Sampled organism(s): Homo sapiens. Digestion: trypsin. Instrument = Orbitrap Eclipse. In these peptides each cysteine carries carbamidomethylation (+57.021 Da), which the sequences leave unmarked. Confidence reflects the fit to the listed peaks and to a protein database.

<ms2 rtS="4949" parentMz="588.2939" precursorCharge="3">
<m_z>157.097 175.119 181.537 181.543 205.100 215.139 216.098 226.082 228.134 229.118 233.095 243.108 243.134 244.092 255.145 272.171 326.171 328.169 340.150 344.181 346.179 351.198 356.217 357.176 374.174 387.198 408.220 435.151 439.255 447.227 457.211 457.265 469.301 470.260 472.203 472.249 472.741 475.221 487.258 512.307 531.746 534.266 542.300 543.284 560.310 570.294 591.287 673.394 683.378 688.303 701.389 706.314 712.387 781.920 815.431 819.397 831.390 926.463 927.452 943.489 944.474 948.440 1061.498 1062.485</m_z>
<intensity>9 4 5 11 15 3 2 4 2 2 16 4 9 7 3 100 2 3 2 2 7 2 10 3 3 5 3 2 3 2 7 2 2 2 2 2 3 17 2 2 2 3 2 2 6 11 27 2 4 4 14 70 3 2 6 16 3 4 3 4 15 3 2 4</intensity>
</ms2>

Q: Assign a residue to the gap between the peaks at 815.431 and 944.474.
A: Subtraction gives 129.043, which matches the residue mass of glutamine (Q) with deamidation (129.043).

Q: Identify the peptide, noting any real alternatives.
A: TMLELINQ[+0.9840]LDGFDPR - 99%

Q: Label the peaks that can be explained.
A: 175.119 is y1; 272.171 is y2; 387.198 is y3; 534.266 is y4; 591.287 is y5; 706.314 is y6; 819.397 is y7; 948.440 is y8; 1062.485 is y9; 531.746 is y9(2+); 233.095 is b2; 346.179 is b3; 475.221 is b4; 701.389 is b6; 815.431 is b7; 944.474 is b8; 255.145 is y2-NH3; 688.303 is y6-H2O; 328.169 is b3-H2O; 457.211 is b4-H2O; 570.294 is b5-H2O; 683.378 is b6-H2O; 926.463 is b8-H2O; 927.452 is b8-NH3; 205.100 is a2; 447.227 is a4; 673.394 is a6; 215.139 is int LE-CO; 216.098 is int NQ[+0.9840]-CO; 228.134 is int IN; 229.118 is int LD; 243.134 is int LE; 244.092 is int NQ[+0.9840]; 356.217 is int LEL; 357.176 is int INQ[+0.9840]; 374.174 is int MLE; 435.151 is int DGFD; 469.301 is int LELI; 470.260 is int ELIN; 472.203 is int NQ[+0.9840]LD; 487.258 is int MLEL

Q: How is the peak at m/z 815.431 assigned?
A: The peak at m/z 815.431 is assigned to b7, which represents the first 7 residues (TMLELIN), charge 1+.

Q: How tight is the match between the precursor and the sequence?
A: The expected m/z is 588.2942, making the error -0.5 ppm.

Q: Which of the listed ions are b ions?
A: b2, b3, b4, b6, b7 and b8.